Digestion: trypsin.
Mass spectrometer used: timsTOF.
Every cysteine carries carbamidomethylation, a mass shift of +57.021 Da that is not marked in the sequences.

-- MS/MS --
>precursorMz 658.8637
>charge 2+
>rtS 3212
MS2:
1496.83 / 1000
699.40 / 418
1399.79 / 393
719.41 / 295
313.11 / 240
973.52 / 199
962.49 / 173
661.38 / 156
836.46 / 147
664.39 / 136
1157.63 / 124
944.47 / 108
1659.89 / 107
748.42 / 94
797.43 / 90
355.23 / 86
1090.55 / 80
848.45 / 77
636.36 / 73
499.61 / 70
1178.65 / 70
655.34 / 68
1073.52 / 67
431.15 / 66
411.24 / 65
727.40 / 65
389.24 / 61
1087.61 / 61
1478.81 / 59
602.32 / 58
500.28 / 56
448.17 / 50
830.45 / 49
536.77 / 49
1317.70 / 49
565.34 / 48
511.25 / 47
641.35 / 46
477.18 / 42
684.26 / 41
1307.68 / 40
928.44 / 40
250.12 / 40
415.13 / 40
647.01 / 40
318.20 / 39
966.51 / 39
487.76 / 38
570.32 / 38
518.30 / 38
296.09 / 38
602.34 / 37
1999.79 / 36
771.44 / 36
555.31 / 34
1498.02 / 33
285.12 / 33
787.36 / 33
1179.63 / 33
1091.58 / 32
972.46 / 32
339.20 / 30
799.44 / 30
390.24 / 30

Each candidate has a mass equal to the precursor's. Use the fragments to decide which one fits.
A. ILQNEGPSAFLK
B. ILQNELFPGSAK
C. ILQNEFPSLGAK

Option A.

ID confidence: 0.99
Matched peaks:
y7 719.41
y9 962.49
y9-H2O 944.47
b3 355.23
y10 1090.55
y8 848.45
b6 655.34
y10-NH3 1073.52
y11++ 602.32
y8-H2O 830.45
y10-H2O++ 536.77
y5 565.34
y3-NH3 390.24